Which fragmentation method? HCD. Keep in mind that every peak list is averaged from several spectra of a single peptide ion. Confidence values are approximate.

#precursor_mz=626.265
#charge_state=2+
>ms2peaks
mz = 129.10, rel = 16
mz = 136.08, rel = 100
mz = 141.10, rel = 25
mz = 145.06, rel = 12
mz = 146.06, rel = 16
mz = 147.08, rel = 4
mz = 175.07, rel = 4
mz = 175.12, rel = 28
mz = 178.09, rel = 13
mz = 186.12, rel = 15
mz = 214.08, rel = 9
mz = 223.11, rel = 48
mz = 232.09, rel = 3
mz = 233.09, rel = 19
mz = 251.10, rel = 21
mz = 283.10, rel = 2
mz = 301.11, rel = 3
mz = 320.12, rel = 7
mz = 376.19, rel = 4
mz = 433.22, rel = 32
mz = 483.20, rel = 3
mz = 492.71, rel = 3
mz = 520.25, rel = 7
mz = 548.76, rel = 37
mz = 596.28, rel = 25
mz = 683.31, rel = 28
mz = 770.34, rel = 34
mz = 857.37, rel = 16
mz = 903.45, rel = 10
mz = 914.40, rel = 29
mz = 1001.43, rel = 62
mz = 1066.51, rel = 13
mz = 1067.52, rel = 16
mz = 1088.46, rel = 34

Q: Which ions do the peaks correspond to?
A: 175.12 y1 | 376.19 y4 | 433.22 y5 | 596.28 y6 | 683.31 y7 | 770.34 y8 | 857.37 y9 | 914.40 y10 | 1001.43 y11 | 1088.46 y12 | 251.10 b2 | 233.09 b2-H2O | 320.12 b3-H2O | 223.11 a2 | 145.06 int. SG | 147.08 int. SS-CO | 175.07 int. SS | 214.08 int. SSG-H2O | 232.09 int. SSG | 136.08 imm(Y)

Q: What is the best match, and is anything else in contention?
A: YSSGSSSYGSGGR
Confidence: almost certain

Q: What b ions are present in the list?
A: b2.